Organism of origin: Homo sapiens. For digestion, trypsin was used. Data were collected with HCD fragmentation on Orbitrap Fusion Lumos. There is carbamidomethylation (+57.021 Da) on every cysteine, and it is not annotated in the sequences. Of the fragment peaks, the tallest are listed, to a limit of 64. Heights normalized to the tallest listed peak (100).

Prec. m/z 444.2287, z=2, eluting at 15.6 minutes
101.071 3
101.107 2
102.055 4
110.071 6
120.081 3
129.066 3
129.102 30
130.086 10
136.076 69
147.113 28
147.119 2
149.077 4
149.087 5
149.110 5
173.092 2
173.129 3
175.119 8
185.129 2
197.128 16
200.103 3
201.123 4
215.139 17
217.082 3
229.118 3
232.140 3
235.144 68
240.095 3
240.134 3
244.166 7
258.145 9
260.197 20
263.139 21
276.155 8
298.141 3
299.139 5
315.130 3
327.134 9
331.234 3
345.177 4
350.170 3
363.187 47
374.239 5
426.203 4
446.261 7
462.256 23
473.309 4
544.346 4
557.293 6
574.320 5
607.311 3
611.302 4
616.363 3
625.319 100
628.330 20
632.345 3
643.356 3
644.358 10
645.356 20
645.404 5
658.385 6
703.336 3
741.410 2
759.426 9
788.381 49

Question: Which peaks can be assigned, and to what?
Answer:
m/z 101.107: imm(K)
m/z 102.055: imm(E)
m/z 129.102: y1-H2O
m/z 130.086: y1-NH3
m/z 136.076: imm(Y)
m/z 147.113: y1
m/z 217.082: int SE
m/z 235.144: a2
m/z 258.145: y2-H2O
m/z 263.139: b2
m/z 276.155: y2
m/z 299.139: int YY-CO
m/z 327.134: int YY
m/z 345.177: y3-H2O
m/z 350.170: int YVS
m/z 363.187: y3
m/z 426.203: b3
m/z 462.256: y4
m/z 607.311: y5-H2O
m/z 625.319: y5
m/z 788.381: y6

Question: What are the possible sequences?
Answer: VYYVSEK
Chance of being right: 0.99

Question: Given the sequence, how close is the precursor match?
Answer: theoretical_mz=444.2291; error=-0.9 ppm.

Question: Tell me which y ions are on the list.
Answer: y1, y2, y3, y4, y5 and y6.

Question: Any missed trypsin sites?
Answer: There are none.